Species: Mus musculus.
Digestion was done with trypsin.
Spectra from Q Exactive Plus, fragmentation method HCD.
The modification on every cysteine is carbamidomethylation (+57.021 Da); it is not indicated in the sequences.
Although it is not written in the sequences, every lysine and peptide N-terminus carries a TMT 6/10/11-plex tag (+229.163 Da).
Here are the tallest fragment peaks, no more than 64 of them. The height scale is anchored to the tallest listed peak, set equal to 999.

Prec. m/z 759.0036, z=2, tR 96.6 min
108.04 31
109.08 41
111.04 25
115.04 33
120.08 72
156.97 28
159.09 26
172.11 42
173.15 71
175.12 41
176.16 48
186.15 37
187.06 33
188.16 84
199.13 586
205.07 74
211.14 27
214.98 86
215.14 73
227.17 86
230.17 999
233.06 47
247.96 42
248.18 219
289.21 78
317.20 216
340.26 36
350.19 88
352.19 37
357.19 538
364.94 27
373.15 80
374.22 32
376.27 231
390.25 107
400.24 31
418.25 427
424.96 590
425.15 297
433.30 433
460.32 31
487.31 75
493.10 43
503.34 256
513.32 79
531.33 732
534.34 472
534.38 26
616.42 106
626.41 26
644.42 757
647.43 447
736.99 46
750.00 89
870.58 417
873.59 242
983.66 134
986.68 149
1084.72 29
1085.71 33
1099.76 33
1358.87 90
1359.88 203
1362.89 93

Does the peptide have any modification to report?
Nope.

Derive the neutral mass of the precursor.
Neutral mass = 2 × (m/z − 1.00728) = 1515.993 Da.

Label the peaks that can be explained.
376.27 = y1, 433.30 = y2, 534.34 = y3, 647.43 = y4, 873.59 = y6, 986.68 = y7, 1099.76 = y8, 317.20 = b1, 418.25 = b2, 531.33 = b3, 644.42 = b4, 870.58 = b6, 983.66 = b7, 1084.72 = b8, 400.24 = b2-H2O, 513.32 = b3-H2O, 626.41 = b4-H2O, 289.21 = a1, 390.25 = a2, 503.34 = a3, 616.42 = a4, 750.00 = p-H2O^2+, 215.14 = internal TL, 227.17 = internal LL, 340.26 = internal LLL, 230.17 = tag ion, 1085.71 = b8 iso1

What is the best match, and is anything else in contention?
STLLLLLTGK
Certainty: 99%